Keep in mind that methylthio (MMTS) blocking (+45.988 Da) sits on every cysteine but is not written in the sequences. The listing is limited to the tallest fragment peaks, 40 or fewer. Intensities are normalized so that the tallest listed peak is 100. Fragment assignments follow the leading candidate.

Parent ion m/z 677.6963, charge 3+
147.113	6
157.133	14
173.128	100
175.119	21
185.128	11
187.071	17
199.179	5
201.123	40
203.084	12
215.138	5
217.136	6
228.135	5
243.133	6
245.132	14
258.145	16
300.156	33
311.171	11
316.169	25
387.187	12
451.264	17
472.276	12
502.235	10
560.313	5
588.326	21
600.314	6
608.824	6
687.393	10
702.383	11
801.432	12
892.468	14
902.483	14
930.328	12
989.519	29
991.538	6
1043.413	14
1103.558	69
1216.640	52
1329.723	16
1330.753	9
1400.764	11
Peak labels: 175.119 y1 | 451.264 y3 | 588.326 y4 | 687.393 y5 | 801.432 y6 | 902.483 y7 | 989.519 y8 | 1103.558 y9 | 1216.640 y10 | 608.824 y10^2 | 1329.723 y11 | 1400.764 y12 | 201.123 b2 | 258.145 b3 | 387.187 b4 | 600.314 y10-NH3^2 | 173.128 a2 | 157.133 int(AI-CO) | 185.128 int(AI) | 187.071 int(GE) | 203.084 int(MA) | 215.138 int(EL-CO) | 217.136 int(LM-CO) | 228.135 int(IN) | 243.133 int(EL) | 245.132 int(LM) | 300.156 int(LGE) | 316.169 int(LMA)
Plausible peptides:
1) SLGELMAIINSTNVHYIR [0.99]
Chemical formula: C89H147N25O27S; Monoisotopic mass: 2030.0619 Da; Mass error: +2.5 ppm; Intensity explained: 84%; Protein: Myosin-4 (MYO4, P32492); Protein's organism: Saccharomyces cerevisiae; Observed mass: 2030.067 Da; Stretches of unproven order: S1-L2, L5-M6, Y16-I17

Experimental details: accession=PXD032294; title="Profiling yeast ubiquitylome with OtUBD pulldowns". The sample was prepared from Saccharomyces cerevisiae. Experimental condition: material: whole cell lysate, affinity pulldown eluate; medium: YPD; time: mid-exponential phase. Protease for the digest: trypsin. Recorded on Q Exactive.